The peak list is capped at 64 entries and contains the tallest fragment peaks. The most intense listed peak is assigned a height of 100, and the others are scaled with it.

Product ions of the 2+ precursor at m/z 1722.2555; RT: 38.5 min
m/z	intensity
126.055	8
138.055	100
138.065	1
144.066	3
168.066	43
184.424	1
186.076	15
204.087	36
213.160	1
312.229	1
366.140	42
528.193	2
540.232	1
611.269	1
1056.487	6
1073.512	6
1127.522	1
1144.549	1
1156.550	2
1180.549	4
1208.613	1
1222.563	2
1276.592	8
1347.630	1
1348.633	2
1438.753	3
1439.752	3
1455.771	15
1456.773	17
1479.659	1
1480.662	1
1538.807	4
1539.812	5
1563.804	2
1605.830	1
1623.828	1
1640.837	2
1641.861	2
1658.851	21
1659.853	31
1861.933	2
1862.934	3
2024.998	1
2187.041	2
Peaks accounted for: y10 (1073.512), y11 (1144.549), b2 (213.160), b3 (312.229), b12 (1208.613), y10-NH3 (1056.487), y11-NH3 (1127.522), oxonium HexNAc fragment (138.055), oxonium HexNAc fragment (144.066), oxonium HexNAc-2H2O (168.066), oxonium HexNAc-H2O (186.076), oxonium HexNAc (204.087), oxonium HexHexNAc (366.140), oxonium Hex2HexNAc (528.193), Y0 (1455.771), Y1 (1658.851), Y2 (1861.933), int PPSEE (540.232), int PPSEEA (611.269), Y0 isotope (1456.773), Y1 isotope (1659.853), Y2 isotope (1862.934)
Peptide call: VLVAPPSEEAN[Glycan:HexNAc5Hex6]TTK
Confidence: 90%
Elemental formula: C139H231N21O78; Theoretical neutral mass: 3442.4755 Da; Matched intensity: 86%; Cleavages seen: 4 of 13; From protein: Excitatory amino acid transporter 2 (Slc1a2, P43006); Protein positions: 195-208; Species: Mus musculus

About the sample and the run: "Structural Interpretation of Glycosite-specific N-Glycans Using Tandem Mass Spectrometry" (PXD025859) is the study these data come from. The study develops StrucGP, an algorithm for interpreting site-specific N-glycan structures on intact glycopeptides from tandem mass spectra. Intact glycopeptides from mouse brain, Drosophila cells and a mixture of four standard glycoproteins were analysed, using different combinations of desalting and enrichment columns and exoglycosidase digestions (sialidase, fucosidase, hexosaminidase, galactosidase) to validate the structure assignments. The sample: organism: Mus musculus; material: brain; treatment: sialidase. Protease used: trypsin. Instrument: Orbitrap Fusion Lumos, HCD.